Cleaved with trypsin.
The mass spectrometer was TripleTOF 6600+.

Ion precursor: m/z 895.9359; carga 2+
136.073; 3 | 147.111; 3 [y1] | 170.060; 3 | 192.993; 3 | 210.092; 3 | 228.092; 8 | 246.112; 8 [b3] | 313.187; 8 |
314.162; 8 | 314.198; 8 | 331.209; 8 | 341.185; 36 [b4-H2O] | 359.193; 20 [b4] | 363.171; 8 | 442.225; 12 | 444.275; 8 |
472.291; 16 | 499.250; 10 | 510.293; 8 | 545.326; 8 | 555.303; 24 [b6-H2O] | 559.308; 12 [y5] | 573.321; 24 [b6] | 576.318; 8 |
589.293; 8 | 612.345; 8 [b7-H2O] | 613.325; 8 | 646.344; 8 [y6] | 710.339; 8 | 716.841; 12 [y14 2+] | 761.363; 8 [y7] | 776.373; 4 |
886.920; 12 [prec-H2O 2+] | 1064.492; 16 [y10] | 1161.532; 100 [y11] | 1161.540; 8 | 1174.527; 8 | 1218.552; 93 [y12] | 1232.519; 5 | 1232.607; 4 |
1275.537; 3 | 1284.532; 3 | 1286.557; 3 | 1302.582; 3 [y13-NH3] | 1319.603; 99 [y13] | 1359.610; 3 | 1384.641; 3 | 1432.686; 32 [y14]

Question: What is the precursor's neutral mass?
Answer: Take the m/z, subtract 1.00728, multiply what remains by 2, and you get 1789.857 Da.

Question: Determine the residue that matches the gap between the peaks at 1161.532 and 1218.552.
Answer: Peak-to-peak difference 57.020; matches glycine (G), residue mass 57.021.

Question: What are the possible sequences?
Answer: ASSLLTGPSTDDSPVTDK
How sure: 99%
Could also be: none close